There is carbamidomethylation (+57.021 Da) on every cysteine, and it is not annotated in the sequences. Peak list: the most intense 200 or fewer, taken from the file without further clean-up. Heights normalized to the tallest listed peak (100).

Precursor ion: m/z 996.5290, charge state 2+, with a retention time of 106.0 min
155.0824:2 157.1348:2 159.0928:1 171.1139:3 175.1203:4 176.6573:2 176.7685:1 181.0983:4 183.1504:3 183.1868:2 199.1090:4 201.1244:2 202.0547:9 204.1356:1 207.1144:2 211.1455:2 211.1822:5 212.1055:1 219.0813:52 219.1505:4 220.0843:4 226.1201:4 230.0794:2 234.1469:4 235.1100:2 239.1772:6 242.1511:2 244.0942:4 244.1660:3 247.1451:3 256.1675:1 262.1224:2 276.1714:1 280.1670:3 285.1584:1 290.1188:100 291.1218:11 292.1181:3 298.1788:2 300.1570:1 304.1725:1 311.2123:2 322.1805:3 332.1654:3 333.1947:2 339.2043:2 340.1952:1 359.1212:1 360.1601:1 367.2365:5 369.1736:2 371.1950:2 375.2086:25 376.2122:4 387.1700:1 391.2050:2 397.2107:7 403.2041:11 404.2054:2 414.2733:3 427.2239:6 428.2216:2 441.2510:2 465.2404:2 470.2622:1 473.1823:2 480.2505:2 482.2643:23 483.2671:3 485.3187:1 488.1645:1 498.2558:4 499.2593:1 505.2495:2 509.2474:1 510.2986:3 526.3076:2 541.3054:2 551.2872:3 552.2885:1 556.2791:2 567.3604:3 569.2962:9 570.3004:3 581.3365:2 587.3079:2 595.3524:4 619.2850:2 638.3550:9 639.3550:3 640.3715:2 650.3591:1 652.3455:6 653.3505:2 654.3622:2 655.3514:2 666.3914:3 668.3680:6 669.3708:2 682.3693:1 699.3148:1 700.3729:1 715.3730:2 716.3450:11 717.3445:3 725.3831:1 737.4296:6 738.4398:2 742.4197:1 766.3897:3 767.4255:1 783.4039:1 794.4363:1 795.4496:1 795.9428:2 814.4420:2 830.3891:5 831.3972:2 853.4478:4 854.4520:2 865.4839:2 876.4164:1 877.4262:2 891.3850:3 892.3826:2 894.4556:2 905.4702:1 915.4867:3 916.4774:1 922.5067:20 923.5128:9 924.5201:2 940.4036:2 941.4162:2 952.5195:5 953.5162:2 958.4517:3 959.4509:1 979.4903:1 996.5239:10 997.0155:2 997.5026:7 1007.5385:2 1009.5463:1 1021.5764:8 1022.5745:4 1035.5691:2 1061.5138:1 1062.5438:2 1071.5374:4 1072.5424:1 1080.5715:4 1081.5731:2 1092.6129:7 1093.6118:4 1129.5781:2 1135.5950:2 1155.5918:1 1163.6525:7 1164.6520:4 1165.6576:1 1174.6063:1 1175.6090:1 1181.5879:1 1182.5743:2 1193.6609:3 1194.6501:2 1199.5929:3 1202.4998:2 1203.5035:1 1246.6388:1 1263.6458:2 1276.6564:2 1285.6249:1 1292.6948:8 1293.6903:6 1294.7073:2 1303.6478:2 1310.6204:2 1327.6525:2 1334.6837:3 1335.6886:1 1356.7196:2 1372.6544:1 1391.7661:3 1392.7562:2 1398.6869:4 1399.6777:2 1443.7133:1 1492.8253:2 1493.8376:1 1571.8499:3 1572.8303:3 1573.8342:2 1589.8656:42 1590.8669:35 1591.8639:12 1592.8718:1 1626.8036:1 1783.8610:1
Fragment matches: 234.1469 y2, 397.2107 y3, 510.2986 y4, 581.3365 y5, 638.3550 y6, 737.4296 y7, 865.4839 y8, 922.5067 y9, 1021.5764 y10, 1092.6129 y11, 1163.6525 y12, 1292.6948 y13, 1391.7661 y14, 1492.8253 y15, 1589.8656 y16, 219.0813 b2, 290.1188 b3, 403.2041 b4, 700.3729 b7, 1571.8499 y16-H2O, 1572.8303 y16-NH3, 155.0824 b2-CH4SO, 226.1201 b3-CH4SO, 339.2043 b4-CH4SO, 682.3693 b7-H2O, 262.1224 a3, 375.2086 a4, 171.1139 internal AV, 181.0983 internal PT-H2O, 183.1504 internal IP-CO, 199.1090 internal PT, 201.1244 internal TV, 211.1455 internal IP, 242.1511 internal AAV, 280.1670 internal PTV-H2O, 285.1584 internal VGQ, 298.1788 internal PTV, 300.1570 internal VEA, 332.1654 internal M(ox)AI, 371.1950 internal VEAA, 427.2239 internal PTVE, 569.2962 internal PTVEAA, 220.0843 b2 13C, 291.1218 b3 13C, 376.2122 a4 13C, 404.2054 b4 13C, 570.3004 internal PTVEAA 13C, 639.3550 y6 13C, 738.4398 y7 13C, 923.5128 y9 13C, 924.5201 y9 13C2, 1022.5745 y10 13C, 1093.6118 y11 13C, 1164.6520 y12 13C, 1165.6576 y12 13C2, 1293.6903 y13 13C, 1493.8376 y15 13C, 1573.8342 y16-NH3 13C, 1590.8669 y16 13C, 1591.8639 y16 13C2, 1592.8718 y16 13C3
First choice: AM(ox)AIPTVEAAVGQVGAIYSK (prob. 0.99)
Calculated monoisotopic mass: 1991.0398 Da; Precursor mass error: +1.8 ppm; Matched intensity: 59%; Bonds covered: 17 of 19; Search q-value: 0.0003; Neutral mass: 1991.043 Da

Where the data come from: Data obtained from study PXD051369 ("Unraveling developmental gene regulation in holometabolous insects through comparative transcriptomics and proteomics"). This one is from Bombyx mori. Proteins were subjected to digestion with trypsin. Note that the data were acquired on Orbitrap Exploris 480 with HCD fragmentation.